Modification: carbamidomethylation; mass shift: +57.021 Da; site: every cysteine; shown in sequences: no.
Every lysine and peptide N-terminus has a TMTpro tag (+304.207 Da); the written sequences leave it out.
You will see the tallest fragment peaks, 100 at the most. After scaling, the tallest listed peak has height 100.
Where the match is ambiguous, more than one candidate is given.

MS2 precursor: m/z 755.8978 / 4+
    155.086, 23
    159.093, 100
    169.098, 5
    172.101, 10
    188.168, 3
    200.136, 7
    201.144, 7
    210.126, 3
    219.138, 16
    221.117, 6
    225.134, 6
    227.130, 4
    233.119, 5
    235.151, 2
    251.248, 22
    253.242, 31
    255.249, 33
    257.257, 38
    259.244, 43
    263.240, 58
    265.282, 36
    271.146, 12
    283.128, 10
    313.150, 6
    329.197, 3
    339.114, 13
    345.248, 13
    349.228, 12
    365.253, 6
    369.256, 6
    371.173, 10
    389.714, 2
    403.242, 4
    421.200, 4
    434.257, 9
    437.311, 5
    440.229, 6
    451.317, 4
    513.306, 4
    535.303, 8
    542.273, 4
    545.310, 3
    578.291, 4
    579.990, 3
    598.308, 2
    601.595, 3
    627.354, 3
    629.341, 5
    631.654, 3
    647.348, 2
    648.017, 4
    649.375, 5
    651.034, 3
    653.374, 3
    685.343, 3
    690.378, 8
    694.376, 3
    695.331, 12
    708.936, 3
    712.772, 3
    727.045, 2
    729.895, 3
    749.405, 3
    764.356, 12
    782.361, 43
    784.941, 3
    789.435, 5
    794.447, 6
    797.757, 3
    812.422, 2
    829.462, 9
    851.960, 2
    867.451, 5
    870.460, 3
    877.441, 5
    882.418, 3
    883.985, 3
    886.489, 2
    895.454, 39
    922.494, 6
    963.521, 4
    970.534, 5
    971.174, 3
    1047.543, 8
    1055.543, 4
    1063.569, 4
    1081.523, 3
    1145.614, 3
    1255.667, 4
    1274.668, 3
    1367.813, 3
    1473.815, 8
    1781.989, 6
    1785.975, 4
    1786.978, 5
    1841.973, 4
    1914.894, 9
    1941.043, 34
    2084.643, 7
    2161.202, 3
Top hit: ETCSLWPGQALSLQVEQVLHHQR (confidence 99%)
Mods: only the fixed ones
Molecular formula: C126[13C]7H211N37[15N]2O39S
Error: -0.1 ppm
Protein match: Spermidine synthase (Srm, A0A8C2M5T6)
Species: Cricetulus griseus
Order not fixed by the main ion series: P7-G8, A10-L11, S12-Q14, V15-Q17, L19-H20, H21-R23
Ions assigned: 159.09: imm. W, 434.26: b1, 440.23: y3, 535.30: b2, 647.35: y17^3+, 690.38: y5, 695.33: b3, 764.36: b4-H2O, 782.36: b4, 784.94: y13-H2O^2+, 789.44: y6, 829.46: y14^2+, 867.45: a5, 877.44: b5-H2O, 895.45: b5, 970.53: y17^2+, 1063.57: y18^2+, 1081.52: b6, 1145.61: y9, 1255.67: y10-H2O, 1473.82: y12, 1785.98: y15, 1786.98: y15 iso1

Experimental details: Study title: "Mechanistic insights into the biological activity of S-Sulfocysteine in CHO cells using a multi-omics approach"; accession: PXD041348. This one is from Cricetulus griseus. Conditions of this sample: run type: fraction series; strain: CHO-K1 GS; material: cells; extract: tryptic peptides, high pH reversed-phase fraction; fraction: fraction 4. The digesting enzyme was trypsin. Note that the instrument was timsTOF Pro.